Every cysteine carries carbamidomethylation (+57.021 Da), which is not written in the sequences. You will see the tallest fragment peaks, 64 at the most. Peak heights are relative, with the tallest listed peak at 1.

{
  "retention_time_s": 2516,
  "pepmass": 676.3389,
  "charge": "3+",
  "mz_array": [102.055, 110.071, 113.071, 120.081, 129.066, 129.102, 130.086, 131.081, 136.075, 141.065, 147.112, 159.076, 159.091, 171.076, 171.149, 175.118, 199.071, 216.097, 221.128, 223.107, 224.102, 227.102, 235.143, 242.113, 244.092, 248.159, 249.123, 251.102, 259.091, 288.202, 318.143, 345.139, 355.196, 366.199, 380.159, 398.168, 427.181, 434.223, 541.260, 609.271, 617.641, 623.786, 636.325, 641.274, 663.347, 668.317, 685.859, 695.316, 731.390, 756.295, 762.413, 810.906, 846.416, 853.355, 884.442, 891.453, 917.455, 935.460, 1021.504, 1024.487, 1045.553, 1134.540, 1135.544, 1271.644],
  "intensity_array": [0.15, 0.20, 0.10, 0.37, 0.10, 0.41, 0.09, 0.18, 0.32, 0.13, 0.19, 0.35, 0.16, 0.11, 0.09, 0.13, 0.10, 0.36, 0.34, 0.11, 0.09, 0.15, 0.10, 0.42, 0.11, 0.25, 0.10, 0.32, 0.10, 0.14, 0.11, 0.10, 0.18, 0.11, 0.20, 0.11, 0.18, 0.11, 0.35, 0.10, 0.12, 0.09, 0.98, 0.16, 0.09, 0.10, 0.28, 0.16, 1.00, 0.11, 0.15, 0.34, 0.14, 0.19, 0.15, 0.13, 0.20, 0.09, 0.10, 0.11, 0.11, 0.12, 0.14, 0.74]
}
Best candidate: ASTFSYVPEKADPSLGETK
Match confidence: firm
Elemental formula: C90H139N21O32
Cleavages seen: 12 of 18
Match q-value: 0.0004
Order not fixed by the main ion series: A1-S2, S5-Y6, P8-E9, P13-L15, G16-E17
Ions assigned:
imm(E): 102.06
imm(F): 120.08
y1-H2O+: 129.10
y1-NH3+: 130.09
a2+: 131.08
imm(Y): 136.08
b2-H2O+: 141.07
y1+: 147.11
b2+: 159.08
int TF-CO: 221.13
int SY-CO: 223.11
int PE: 227.10
b3-H2O+: 242.11
y2+: 248.16
int TF: 249.12
int SY: 251.10
int PEK: 355.20
y7++: 366.20
int FSY-H2O: 380.16
int FSY: 398.17
y4+: 434.22
int PEKAD: 541.26
y12++: 636.33
y13++: 685.86
y7+: 731.39
y15++: 810.91
y8+: 846.42
y16++: 884.44
y9+: 917.46
y10+: 1045.55
y12+: 1271.64

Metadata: The sample was prepared from Actinia fragacea. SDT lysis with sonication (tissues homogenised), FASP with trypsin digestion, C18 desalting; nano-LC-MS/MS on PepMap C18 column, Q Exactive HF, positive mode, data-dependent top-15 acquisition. The proteins had been digested by trypsin. The data come from Q Exactive HF.